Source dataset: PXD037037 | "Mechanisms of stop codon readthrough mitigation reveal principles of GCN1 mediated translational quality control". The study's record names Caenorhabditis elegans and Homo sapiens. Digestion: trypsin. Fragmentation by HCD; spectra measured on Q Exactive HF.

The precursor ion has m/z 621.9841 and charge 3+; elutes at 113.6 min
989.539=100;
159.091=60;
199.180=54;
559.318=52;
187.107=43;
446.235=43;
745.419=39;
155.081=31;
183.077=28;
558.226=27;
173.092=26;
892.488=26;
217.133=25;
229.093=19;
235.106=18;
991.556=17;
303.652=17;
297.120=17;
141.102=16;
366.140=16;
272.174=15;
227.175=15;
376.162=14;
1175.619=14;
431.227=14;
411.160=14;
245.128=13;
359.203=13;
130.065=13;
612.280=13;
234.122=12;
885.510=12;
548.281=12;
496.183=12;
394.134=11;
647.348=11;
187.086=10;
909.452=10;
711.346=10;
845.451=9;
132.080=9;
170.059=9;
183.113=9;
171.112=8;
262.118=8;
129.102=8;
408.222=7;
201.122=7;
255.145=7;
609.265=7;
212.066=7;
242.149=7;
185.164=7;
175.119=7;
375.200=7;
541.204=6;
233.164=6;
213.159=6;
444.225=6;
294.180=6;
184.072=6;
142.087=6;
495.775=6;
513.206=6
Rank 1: EANNFLWPFK(cm)LSSPR [75%]; else another sequence or form [25%]
Fragment matches:
- y1+, 175.119
- y2+, 272.174
- y3+, 359.203
- y4+, 446.235
- y5+, 559.318
- y6+, 745.419
- y7+, 892.488
- y8+, 989.539
- y9+, 1175.619
- y2-NH3+, 255.145
- b2-H2O+, 183.077
- b3-H2O+, 297.120
- b4-H2O+, 411.160
- b5-H2O+, 558.226
- a2+, 173.092
- internal LS-H2O, 183.113
- internal LS, 201.122
- internal PF-CO, 217.133
- internal NN, 229.093
- internal NF-CO, 234.122
- internal PF, 245.128
- internal NF, 262.118
- internal NFL, 375.200
- internal NNF, 376.162
- internal PFK(cm), 431.227
- imm(W), 159.091